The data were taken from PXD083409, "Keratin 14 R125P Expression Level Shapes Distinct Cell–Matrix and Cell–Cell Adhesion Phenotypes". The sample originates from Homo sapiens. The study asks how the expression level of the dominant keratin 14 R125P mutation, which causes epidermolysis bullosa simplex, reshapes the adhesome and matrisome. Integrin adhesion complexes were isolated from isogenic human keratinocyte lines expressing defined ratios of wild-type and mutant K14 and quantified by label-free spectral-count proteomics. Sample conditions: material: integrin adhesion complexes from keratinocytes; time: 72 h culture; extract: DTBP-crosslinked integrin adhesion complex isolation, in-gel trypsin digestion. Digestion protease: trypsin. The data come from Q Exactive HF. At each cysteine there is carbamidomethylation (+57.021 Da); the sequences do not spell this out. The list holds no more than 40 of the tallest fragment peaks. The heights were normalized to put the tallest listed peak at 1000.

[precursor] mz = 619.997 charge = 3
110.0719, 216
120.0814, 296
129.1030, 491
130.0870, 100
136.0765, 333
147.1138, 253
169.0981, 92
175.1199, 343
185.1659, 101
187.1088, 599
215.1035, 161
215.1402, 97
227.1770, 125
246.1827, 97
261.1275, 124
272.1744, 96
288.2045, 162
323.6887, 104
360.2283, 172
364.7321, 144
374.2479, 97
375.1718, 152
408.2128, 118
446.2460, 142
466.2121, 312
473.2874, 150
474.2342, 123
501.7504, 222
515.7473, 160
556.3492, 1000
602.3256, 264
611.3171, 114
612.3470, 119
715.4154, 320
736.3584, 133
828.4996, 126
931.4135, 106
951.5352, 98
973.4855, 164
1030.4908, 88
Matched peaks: 175.12 (y1), 288.20 (y2), 473.29 (y5), 602.33 (y6), 715.42 (y7), 828.50 (y8), 408.21 (b4), 931.41 (b9), 466.21 (b9++), 1030.49 (b10), 515.75 (b10++), 110.07 (imm H)
ID: GGRHP[Oxidation]SAHDVILEGAGLR (very low); GGRHPSAH[Oxidation]DVILEGAGLR (very low)
The site of the modification is ambiguous.